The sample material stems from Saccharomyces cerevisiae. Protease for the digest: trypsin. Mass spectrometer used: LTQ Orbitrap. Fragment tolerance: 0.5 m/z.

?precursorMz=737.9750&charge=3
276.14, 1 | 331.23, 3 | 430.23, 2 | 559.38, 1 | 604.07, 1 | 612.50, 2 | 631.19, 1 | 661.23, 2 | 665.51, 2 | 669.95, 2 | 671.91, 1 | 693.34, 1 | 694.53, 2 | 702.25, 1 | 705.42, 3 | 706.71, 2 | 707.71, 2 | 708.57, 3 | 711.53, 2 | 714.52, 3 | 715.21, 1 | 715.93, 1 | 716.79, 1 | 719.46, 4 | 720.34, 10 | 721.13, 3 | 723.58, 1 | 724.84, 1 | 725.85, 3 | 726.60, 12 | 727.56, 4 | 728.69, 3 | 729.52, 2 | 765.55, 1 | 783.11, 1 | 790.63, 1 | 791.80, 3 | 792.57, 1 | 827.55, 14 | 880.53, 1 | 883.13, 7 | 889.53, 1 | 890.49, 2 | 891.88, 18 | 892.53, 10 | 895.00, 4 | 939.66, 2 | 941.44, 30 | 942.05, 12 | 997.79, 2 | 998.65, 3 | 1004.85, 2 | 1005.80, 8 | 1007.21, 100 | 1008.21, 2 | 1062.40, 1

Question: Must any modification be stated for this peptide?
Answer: Yes. To report: a heavy SILAC label on K19.

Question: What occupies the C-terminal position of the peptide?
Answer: The residue is lysine (K).

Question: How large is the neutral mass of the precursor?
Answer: 2210.903 Da, found by subtracting 1.00728 from the m/z and multiplying the difference by 3.

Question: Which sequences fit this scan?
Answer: AQMVEAEDDSHLDEMNEDK[Label:13C(6)] (99%)

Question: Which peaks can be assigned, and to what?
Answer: 1007.21: y17²⁺, 941.44: y16²⁺, 891.88: y15²⁺, 827.55: y14²⁺, 791.80: y13²⁺, 714.52: y18³⁺, 331.23: b3, 612.50: y10²⁺

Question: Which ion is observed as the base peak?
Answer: m/z 1007.21 is y17²⁺: the last 17 residues (MVEAEDDSHLDEMNEDK), charge 2+.